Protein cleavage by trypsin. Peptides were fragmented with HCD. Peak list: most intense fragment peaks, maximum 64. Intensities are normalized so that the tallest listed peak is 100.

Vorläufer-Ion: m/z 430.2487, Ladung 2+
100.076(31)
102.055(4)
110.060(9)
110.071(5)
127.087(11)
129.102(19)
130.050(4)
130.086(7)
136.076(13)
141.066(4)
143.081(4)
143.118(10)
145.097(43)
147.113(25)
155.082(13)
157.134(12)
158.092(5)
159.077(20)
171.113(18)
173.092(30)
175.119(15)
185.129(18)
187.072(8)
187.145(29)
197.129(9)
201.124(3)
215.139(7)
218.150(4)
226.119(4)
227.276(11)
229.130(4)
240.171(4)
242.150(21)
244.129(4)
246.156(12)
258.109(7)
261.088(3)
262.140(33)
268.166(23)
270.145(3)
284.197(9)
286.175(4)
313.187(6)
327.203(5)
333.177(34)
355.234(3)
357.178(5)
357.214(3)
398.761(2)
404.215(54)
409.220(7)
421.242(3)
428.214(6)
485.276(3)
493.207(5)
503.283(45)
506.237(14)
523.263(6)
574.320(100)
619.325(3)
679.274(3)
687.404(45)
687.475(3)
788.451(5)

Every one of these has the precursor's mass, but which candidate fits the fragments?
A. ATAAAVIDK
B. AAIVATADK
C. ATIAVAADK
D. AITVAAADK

ATIAVAADK, choice C.

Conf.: firm
Peak labels: 574.320 -> y(6), 404.215 -> y(4), 503.283 -> y(5), 687.404 -> y(7), 145.097 -> a(2), 333.177 -> y(3), 262.140 -> y(2), 173.092 -> b(2), 187.145 -> int TI-CO, 147.113 -> y(1), 268.166 -> b(3)-H2O, 242.150 -> int AVA, 159.077 -> int AD-CO, 129.102 -> y(1)-H2O, 171.113 -> int AV, 185.129 -> int IA, 155.082 -> b(2)-H2O, 157.134 -> int IA-CO, 143.118 -> int AV-CO, 197.129 -> int TI-H2O, 284.197 -> int IAV, 187.072 -> int AD, 215.139 -> int TI, 130.086 -> y(1)-NH3, 258.109 -> int AAD, 313.187 -> int AVAA, 357.178 -> int VAAD, 788.451 -> y(8), 286.175 -> b(3), 244.129 -> y(2)-H2O, 143.081 -> int AA, 357.214 -> b(4), 355.234 -> int IAVA, 485.276 -> y(5)-H2O, 421.242 -> p-H2O++